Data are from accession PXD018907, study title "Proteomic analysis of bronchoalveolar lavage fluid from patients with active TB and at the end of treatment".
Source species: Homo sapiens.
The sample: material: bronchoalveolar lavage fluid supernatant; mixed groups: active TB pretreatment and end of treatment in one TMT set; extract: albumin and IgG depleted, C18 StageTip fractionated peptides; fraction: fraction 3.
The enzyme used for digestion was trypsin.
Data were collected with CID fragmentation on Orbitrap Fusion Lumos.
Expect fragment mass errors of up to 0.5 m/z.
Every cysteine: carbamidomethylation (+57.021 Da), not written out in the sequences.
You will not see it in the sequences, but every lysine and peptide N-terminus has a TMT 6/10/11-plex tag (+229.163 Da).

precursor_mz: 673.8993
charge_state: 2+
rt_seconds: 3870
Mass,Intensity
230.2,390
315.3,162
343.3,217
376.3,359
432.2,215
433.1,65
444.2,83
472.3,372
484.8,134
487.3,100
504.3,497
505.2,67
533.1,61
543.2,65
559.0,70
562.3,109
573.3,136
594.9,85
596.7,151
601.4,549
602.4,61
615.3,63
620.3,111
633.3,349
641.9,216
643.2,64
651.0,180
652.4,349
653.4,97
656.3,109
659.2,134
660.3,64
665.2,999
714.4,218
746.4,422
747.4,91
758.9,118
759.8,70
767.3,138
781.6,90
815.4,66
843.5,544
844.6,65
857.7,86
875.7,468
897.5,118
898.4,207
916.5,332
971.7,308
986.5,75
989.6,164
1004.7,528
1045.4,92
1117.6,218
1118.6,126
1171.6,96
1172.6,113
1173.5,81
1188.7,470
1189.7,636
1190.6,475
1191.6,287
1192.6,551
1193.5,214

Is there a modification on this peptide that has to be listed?
No modification to report.

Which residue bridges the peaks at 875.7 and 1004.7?
gap=129.0; residue=glutamate (E); residue mass=129.0

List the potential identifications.
LEELEQK
Conf.: high
Alternative assignments: nothing close

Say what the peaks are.
665.2 prec-H2O^2+ | 601.4 b3 | 843.5 b5 | 1004.7 y6 | 504.3 y2 | 875.7 y5 | 746.4 y4 | 472.3 b2 | 376.3 y1 | 633.3 y3 | 714.4 b4 | 343.3 b1 | 315.3 a1 | 573.3 a3 | 487.3 y2-NH3 | 747.4 y4 iso1 | 444.2 a2 | 986.5 y6-H2O | 505.2 y2 iso1 | 815.4 a5 | 844.6 b5 iso1 | 615.3 y3-H2O | 602.4 b3 iso1

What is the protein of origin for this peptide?
Signal transducer and activator of transcription 1-alpha/beta (STAT1, P42224), residues 280 to 286.

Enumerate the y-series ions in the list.
y1, y2, y3, y4, y5 and y6.

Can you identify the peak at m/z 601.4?
m/z 601.4 is assigned as b3, that is, the first 3 residues (LEE), charge 1+.

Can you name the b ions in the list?
b1, b2, b3, b4 and b5.